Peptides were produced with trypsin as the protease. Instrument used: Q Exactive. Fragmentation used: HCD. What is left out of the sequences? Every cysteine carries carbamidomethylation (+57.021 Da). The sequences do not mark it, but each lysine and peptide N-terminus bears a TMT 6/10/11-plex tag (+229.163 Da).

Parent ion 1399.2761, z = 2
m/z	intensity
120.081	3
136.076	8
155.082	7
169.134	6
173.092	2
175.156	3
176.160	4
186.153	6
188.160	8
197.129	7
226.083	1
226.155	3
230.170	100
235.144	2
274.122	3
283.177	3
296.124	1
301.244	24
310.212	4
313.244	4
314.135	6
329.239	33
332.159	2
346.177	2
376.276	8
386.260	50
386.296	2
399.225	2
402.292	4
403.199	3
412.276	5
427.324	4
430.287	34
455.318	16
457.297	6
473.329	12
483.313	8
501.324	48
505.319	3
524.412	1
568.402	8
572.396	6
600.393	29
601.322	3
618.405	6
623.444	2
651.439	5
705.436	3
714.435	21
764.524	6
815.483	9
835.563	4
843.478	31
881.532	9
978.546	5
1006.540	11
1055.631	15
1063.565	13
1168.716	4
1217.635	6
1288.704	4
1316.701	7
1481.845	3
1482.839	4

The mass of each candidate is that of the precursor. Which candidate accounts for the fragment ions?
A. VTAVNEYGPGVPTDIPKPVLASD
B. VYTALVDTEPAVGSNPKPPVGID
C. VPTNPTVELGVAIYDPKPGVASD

Pick A, VTAVNEYGPGVPTDIPKPVLASD. The b and y ions that match come to 14 for A, 1 for B and 1 for C.

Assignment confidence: 0.99
Marked peaks: imm Y 136.076, internal GP 155.082, internal VP-CO 169.134, internal TA 173.092, internal VP 197.129, tag ion 230.170, internal PTD-H2O 296.124, a1+ 301.244, internal PVL 310.212, internal PTD 314.135, b1+ 329.239, a2+ 402.292, b2-H2O+ 412.276, internal PK-CO 427.324, b2+ 430.287, internal PK 455.318, a3+ 473.329, b3-H2O+ 483.313, b3+ 501.324, internal IPK 568.402, a4+ 572.396, b4+ 600.393, y6+ 601.322, internal PKPV 651.439, b5+ 714.435, internal PKPVL 764.524, a6+ 815.483, internal PKPVLA 835.563, b6+ 843.478, internal PTDIPK 881.532, a7+ 978.546, b7+ 1006.540, y8+ 1055.631, b8+ 1063.565, y9+ 1168.716, b10+ 1217.635, a11+ 1288.704, b11+ 1316.701, y12+ 1481.845, y12+ isotope 1482.839